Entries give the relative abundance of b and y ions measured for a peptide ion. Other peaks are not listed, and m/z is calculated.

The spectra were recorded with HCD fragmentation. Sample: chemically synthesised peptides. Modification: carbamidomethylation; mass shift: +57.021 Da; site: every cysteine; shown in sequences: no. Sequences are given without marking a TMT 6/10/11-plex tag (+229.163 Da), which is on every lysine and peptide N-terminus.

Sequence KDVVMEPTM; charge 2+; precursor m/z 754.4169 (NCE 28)
150.058 [1] y1; 251.106 [11] y2; 348.159 [51] y3; 450.800 [14] b4^2
477.201 [4] y4; 516.320 [20] b5^2; 580.841 [100] b6^2; 587.428 [2] b1
629.367 [23] b7^2; 679.891 [34] b8^2; 702.455 [7] b2; 801.523 [4] b3
900.592 [8] b4; 1031.632 [10] b5; 1160.675 [33] b6

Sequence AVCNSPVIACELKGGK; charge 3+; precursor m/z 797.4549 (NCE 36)
301.207 [95] b1; 376.276 [50] y1; 400.276 [73] b2; 424.292 [25] y4^2
433.297 [20] y2; 480.834 [48] y5^2; 490.319 [100] y3; 545.355 [15] y6^2
560.306 [34] b3; 625.371 [33] y7^2; 660.889 [47] y8^2; 674.349 [48] b4
717.431 [43] y9^2; 761.381 [90] b5; 766.965 [6] y10^2; 815.492 [77] y11^2
847.577 [41] y4; 858.434 [3] b6; 859.008 [30] y12^2; 916.029 [21] y13^2
951.023 [40] b13^2; 957.503 [77] b7; 960.661 [24] y5; 979.534 [10] b14^2
996.045 [49] y14^2; 1008.045 [7] b15^2; 1045.579 [30] y15^2; 1070.587 [40] b8
1089.703 [19] y6; 1141.624 [25] b9; 1249.734 [40] y7; 1301.654 [8] b10
1320.771 [57] y8; 1430.697 [13] b11; 1433.855 [20] y9; 1532.923 [5] y10
1543.781 [5] b12; 1629.976 [18] y11; 1717.008 [4] y12; 1831.051 [2] y13

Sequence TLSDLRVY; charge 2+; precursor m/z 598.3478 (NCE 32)
182.081 [3] y1; 281.150 [3] y2; 331.218 [5] b1; 437.251 [1] y3
444.302 [3] b2; 458.277 [23] b6^2; 507.811 [7] b7^2; 531.334 [3] b3
550.335 [100] y4; 646.361 [100] b4; 752.394 [2] y6; 759.445 [3] b5
865.478 [3] y7

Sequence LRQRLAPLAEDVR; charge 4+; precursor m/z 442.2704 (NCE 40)
175.119 [27] y1; 250.181 [3] b2^2; 261.843 [16] b4^3; 274.187 [100] y2
299.538 [6] b5^3; 323.217 [11] b6^3; 343.254 [2] b1; 355.568 [38] b7^3
389.214 [8] y3; 392.261 [12] b4^2; 393.263 [8] b8^3; 416.942 [3] b9^3
448.803 [5] b5^2; 459.956 [2] b10^3; 484.322 [6] b6^2; 498.298 [4] b11^3
518.257 [7] y4; 532.848 [6] b7^2; 589.294 [12] y5; 589.390 [7] b8^2
624.909 [3] b9^2; 702.378 [3] y6; 799.431 [1] y7

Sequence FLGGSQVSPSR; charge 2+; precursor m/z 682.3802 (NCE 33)
175.119 [67] y1; 262.151 [3] y2; 359.204 [28] y3; 377.239 [100] b1
446.236 [21] y4; 490.323 [51] b2; 494.265 [5] y10^2; 545.304 [10] y5
547.344 [15] b3; 604.366 [16] b4; 673.363 [94] y6; 691.398 [19] b5
760.395 [6] y7; 817.416 [14] y8; 819.456 [52] b6; 874.438 [68] y9
918.525 [36] b7; 987.522 [73] y10; 1005.557 [43] b8

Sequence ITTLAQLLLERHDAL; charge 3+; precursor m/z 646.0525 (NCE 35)
203.139 [6] y2; 343.254 [10] b1; 444.302 [9] b2; 455.225 [11] y4
483.772 [10] y8^2; 545.350 [56] b3; 611.326 [16] y5; 658.434 [100] b4
729.471 [76] b5; 740.369 [40] y6; 853.453 [81] y7; 857.529 [88] b6
867.509 [7] b13^2; 966.537 [69] y8; 970.613 [16] b7; 1079.621 [26] y9
1083.698 [5] b8

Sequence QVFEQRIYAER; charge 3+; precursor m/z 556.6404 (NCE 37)
120.081 [23] immonium F; 175.119 [71] y1; 304.162 [5] y2; 358.229 [42] b1
375.199 [17] y3; 404.227 [4] y6^2; 457.297 [64] b2; 468.257 [95] y7^2
509.288 [28] b6^2; 532.778 [2] y8^2; 538.262 [52] y4; 565.830 [12] b7^2
604.366 [50] b3; 606.312 [9] y9^2; 647.361 [24] b8^2; 651.346 [48] y5
655.846 [19] y10^2; 682.880 [24] b9^2; 733.408 [100] b4; 747.401 [47] b10^2
861.467 [9] b5; 1310.685 [4] y10

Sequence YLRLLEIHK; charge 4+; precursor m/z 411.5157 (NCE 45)
257.171 [38] y2^2; 331.713 [88] b3^2; 376.276 [100] y1; 388.255 [15] b4^2
393.234 [35] b1; 444.797 [14] b5^2; 506.318 [19] b2; 509.318 [20] b6^2
513.335 [18] y2; 626.419 [2] y3; 662.419 [3] b3; 775.503 [2] b4
888.587 [2] b5; 1017.629 [3] b6

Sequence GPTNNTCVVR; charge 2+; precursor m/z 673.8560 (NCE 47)
175.119 [100] y1; 274.187 [8] y2; 287.192 [34] b1; 373.256 [6] y3
485.292 [19] b3; 533.286 [10] y4; 599.335 [33] b4; 634.334 [5] y5
713.378 [22] b5; 748.377 [5] y6; 814.426 [12] b6; 862.420 [5] y7
974.456 [8] b7; 1060.520 [5] y9